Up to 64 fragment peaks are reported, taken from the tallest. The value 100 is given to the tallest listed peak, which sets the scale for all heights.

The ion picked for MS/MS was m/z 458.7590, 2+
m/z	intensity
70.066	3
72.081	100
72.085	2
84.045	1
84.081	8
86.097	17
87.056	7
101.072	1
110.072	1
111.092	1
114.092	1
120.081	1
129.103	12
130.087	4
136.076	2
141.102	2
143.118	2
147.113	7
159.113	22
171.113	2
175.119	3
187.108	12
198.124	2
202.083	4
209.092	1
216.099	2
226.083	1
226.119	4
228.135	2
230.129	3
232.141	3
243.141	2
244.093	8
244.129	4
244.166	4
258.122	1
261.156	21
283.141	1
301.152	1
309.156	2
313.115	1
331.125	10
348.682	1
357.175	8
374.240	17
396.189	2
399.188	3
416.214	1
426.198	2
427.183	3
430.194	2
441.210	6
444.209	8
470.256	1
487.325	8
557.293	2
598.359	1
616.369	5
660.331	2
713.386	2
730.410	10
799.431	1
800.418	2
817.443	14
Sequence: VSNELLNK [65%] or VSNEIINK [35%]
I/L variants: identical fragment masses.
Measured neutral mass: 915.503 Da
Identified fragments under the best match:
72.08: immonium V
84.05: immonium E-H2O
84.08: immonium K-NH3
86.10: immonium L/I
87.06: immonium N
129.10: y1-H2O
130.09: y1-NH3
147.11: y1
159.11: a2
187.11: b2
202.08: int SN
216.10: int NE-CO
226.08: int NE-H2O
228.14: int LN
244.09: int NE
244.13: y2-NH3
244.17: y4++
261.16: y2
283.14: b3-H2O
301.15: b3
313.12: int SNE-H2O
331.13: int SNE
357.18: int NEL
374.24: y3
430.19: b4
444.21: int SNEL
487.33: y4
598.36: y5-H2O
616.37: y5
713.39: y6-NH3
730.41: y6
799.43: y7-H2O
800.42: y7-NH3
817.44: y7

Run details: The sample was prepared from Segatella baroniae B14. Recorded for this sample: strain: B14; material: cells; medium: M2-B. enzyme=trypsin. Instrument: Q Exactive HF (fragmentation by HCD).